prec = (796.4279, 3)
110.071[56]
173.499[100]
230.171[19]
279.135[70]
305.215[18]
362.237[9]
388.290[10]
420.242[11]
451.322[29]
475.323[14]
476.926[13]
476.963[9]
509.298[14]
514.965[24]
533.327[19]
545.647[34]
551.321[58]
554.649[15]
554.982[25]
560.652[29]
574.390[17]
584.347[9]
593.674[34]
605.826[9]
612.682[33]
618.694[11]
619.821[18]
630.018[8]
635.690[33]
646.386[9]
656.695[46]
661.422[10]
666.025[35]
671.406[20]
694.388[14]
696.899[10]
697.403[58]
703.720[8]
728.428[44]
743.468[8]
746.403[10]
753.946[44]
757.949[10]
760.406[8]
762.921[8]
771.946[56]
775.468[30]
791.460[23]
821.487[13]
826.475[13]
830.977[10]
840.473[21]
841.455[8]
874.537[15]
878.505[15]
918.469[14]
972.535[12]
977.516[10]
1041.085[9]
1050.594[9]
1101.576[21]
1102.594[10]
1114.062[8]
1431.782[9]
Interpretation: [TMTpro]-DLPINDEHVTAGPSWK[TMTpro] (confidence 90%)
Modified residues: a TMTpro tag on the N-terminus and a TMTpro tag on K16
Calculated monoisotopic mass: 2386.2778 Da
Explained intensity: 22%
Bonds covered: 10 of 15
Neutral mass: 2386.262 Da
Order not shown by the fragments: P3-I4, N5-D6, T10-A11, P13-W15
Marked peaks: 110.07 (immonium H), 305.22 (whole tag), 420.24 (b1), 451.32 (y1), 533.33 (b2), 619.82 (b8^2+), 656.70 (y15^3+), 743.47 (b4), 746.40 (b11-H2O^2+), 821.49 (y4), 840.47 (b5-NH3), 878.51 (y5), 972.54 (b6), 1050.59 (y7), 1101.58 (b7)

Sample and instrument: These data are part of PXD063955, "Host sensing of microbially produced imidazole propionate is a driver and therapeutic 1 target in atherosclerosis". organism=Mus musculus. The enzyme used for digestion was trypsin. The fragmentation method was HCD, and the measurements were made on Orbitrap Fusion.